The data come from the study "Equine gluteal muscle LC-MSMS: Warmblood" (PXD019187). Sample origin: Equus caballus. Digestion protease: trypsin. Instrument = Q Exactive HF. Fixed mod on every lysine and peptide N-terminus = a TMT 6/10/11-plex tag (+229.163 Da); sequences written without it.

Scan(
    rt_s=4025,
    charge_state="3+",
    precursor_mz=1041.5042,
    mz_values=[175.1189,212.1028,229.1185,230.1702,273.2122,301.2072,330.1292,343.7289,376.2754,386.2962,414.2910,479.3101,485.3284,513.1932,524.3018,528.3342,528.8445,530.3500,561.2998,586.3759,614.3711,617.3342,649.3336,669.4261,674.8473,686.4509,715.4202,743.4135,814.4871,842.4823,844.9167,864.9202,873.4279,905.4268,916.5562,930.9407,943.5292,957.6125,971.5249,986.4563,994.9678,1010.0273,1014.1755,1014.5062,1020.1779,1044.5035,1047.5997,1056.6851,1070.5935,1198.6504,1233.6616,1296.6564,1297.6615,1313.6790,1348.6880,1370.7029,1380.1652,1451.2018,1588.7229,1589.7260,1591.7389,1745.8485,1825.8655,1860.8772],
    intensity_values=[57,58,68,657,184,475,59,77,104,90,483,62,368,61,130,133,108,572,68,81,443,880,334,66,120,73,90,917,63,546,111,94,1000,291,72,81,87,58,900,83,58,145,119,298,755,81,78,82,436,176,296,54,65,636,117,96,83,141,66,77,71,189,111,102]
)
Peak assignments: 376.2754 y1 +K | 530.3500 y3 +PG | 686.4509 y4 +R | 343.7289 y4++ | 1297.6615 y9 | 649.3336 y9++ | 905.4268 y14++ | 301.2072 b1 +A | 414.2910 b2 +L | 485.3284 b3 +A | 614.3711 b4 +E | 743.4135 b5 +E | 842.4823 b6 +V | 971.5249 b7 +E | 1070.5935 b8 +V | 1198.6504 b9 +Q | 1313.6790 b10 +D | 1370.7029 b11 +G | 1825.8655 b15 | 669.4261 y4-NH3 | 1047.5997 y7-CH4SO | 1233.6616 y9-CH4SO | 617.3342 y9-CH4SO++ | 1348.6880 y10-CH4SO | 1745.8485 y14-CH4SO | 873.4279 y14-CH4SO++ | 1860.8772 y15-CH4SO | 1296.6564 b10-NH3 | 273.2122 a1 | 386.2962 a2 | 586.3759 a4 | 715.4202 a5 | 814.4871 a6 | 943.5292 a7 | 1020.1779 precursor-CH4SO+++ | 212.1028 internal PN | 229.1185 internal EV | 330.1292 internal AEE | 513.1932 internal PNEDG | 230.1702 whole tag
Sequence: ALAEEVEVQDGPNEDGEM(ox)FMRPGK
Confidence: 55%
Not ruled out: ALAEEVEVQDGPNEDGEMFM(ox)RPGK [40%]
The site of the modification is ambiguous.
Species: Equus caballus